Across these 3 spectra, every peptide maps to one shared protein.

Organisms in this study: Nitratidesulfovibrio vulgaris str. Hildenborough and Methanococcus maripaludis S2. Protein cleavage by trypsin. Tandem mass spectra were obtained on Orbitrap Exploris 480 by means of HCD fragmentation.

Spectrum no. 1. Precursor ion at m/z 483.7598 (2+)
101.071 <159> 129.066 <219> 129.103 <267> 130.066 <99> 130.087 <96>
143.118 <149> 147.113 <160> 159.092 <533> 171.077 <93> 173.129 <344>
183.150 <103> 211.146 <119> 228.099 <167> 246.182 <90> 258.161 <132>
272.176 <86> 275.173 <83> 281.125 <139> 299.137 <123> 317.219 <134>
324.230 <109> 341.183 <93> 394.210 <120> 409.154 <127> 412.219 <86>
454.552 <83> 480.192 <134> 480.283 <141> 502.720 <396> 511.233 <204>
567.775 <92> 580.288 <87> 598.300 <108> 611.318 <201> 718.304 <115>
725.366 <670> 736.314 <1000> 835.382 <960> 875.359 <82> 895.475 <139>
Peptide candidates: {"AGINMYAVK": 0.99}
Peak annotations: 725.366: y6+; 129.103: y1-H2O+; 129.066: b2+; 611.318: y5+; 147.113: y1+; 101.071: a2+; 480.283: y4+; 895.475: y8+; 480.192: int(NMYA); 317.219: y3+; 409.154: int(NMY); 130.087: y1-NH3+; 246.182: y2+

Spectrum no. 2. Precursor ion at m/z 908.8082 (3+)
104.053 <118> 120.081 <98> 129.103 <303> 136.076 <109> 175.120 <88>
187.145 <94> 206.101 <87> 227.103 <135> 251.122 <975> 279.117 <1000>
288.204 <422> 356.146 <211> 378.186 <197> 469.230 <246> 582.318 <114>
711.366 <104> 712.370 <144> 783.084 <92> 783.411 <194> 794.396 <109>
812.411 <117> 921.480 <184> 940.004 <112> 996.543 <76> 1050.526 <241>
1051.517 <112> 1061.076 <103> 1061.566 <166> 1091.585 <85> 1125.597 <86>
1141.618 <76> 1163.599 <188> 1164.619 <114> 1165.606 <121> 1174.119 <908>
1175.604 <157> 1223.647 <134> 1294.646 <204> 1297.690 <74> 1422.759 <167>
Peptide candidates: {"MFVPEEIIETIKMIEYQNLDIR": 0.99}
Peak annotations: 279.117: b2+; 251.122: a2+; 1174.119: y19++; 288.204: y2+; 469.230: int(PEEI); 1050.526: y8+; 356.146: int(PEE); 1294.646: y10+; 378.186: b3+; 783.411: y19+++ isotope; 1163.599: y9+; 921.480: y7+; 1422.759: y11+; 227.103: int(PE); 1223.647: y20++; 1165.606: y19-NH3++; 104.053: imm. M; 582.318: int(PEEII); 940.004: y15++; 136.076: imm. Y; 1061.076: y17++; 120.081: imm. F; 783.084: y19+++; 175.120: y1+; 1125.597: y18++; 996.543: y16++

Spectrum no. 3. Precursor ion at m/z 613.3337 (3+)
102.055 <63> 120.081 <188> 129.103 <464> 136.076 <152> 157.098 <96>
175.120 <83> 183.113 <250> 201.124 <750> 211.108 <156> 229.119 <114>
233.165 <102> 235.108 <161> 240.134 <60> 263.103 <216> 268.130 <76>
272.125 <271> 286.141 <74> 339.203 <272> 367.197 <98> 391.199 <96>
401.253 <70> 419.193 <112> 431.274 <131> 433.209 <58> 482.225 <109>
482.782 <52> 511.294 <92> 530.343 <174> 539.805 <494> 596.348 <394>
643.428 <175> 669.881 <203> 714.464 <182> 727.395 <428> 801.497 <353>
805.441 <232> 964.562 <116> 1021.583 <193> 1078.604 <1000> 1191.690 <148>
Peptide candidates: {"EVGVDFIGGYSALVQKR": 0.99}
Peak annotations: 1078.604: y10+; 201.124: a2+; 539.805: y10++; 129.103: int(VG-CO); 727.395: y13++; 596.348: y11++; 801.497: y7+; 272.125: int(GVD); 805.441: y15++; 263.103: int(DF); 669.881: y12++; 1021.583: y9+; 120.081: imm. F; 714.464: y6+; 643.428: y5+; 530.343: y4+; 235.108: int(DF-CO); 211.108: b2-H2O+; 136.076: imm. Y; 1191.690: y11+; 431.274: y3+; 964.562: y8+; 229.119: b2+; 419.193: int(GVDF); 482.225: b5-H2O+; 367.197: b4-H2O+; 157.098: int(VG); 391.199: int(IGGY); 511.294: y9++; 175.120: y1+; 268.130: b3-H2O+; 286.141: b3+; 401.253: y7++; 102.055: a1+; 433.209: int(DFIG); 482.782: y8++

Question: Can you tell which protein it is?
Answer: UPF0210 protein MMP1427 (MMP1427, Q6LXC5, Methanococcus maripaludis).

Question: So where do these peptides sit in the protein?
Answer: MFVPEEIIETIKMIEYQNLDIR (1-22), EVGVDFIGGYSALVQKR (114-130), AGINMYAVK (163-171).

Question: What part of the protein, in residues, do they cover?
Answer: 10%, that is 48 of 458 residues.